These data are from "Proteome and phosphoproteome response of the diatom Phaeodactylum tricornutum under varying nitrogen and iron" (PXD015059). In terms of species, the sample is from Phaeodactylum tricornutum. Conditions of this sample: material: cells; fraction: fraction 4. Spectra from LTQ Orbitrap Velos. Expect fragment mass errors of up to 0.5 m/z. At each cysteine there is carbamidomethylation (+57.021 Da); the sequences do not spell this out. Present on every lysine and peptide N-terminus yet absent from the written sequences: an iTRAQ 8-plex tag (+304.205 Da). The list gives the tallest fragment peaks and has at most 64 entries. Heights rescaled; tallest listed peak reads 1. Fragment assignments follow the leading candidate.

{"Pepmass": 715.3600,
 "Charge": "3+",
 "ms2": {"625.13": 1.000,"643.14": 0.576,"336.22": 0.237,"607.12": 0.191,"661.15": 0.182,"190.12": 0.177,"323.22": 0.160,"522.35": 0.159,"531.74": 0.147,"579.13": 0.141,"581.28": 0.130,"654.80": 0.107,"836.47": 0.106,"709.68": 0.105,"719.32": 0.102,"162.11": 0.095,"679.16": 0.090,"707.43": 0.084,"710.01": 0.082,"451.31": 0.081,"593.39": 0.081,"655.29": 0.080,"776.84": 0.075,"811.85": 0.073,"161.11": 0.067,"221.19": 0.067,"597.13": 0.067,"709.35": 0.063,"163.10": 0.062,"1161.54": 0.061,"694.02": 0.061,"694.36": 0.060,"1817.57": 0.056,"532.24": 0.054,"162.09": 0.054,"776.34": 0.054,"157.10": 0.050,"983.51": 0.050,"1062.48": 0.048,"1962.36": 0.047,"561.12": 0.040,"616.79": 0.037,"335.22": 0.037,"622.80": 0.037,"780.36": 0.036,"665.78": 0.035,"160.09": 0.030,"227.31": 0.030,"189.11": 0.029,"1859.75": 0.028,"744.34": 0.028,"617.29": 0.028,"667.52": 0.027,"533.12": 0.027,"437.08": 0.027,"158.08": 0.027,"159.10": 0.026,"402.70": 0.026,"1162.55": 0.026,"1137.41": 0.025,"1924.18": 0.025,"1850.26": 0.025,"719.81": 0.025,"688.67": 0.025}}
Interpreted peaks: no ion series assigned
Candidate peptides: not identified
Neutral mass: 2143.058 Da